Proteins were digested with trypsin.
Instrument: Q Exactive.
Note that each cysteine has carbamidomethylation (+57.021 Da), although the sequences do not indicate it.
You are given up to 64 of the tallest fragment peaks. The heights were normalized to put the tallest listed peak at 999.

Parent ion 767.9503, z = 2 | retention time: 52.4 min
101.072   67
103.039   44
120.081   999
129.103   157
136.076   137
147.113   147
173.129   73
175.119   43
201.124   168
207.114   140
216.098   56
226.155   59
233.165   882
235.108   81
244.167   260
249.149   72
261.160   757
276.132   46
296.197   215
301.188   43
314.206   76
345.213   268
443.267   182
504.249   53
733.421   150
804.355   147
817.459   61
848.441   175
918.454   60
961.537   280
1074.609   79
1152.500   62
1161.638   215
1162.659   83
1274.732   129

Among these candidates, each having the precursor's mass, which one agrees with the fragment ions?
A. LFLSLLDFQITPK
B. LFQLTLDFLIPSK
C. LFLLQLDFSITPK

The peptide is LFLSLLDFQITPK (A). The matched b and y ions number 10 for A, 3 for B and 6 for C.

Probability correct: 0.99
Peak annotations: imm. F 120.081 | a2 233.165 | b2 261.160 | y8 961.537 | y3 345.213 | y2 244.167 | int. LSL-H2O 296.197 | y10 1161.638 | b4-H2O 443.267 | y7 848.441 | int. LS 201.124 | y1-H2O 129.103 | y6 733.421 | y1 147.113 | y11 1274.732 | y9 1074.609 | int. LSL 314.206 | int. LS-CO 173.129 | imm. Q 101.072 | y2-H2O 226.155 | int. FQ 276.132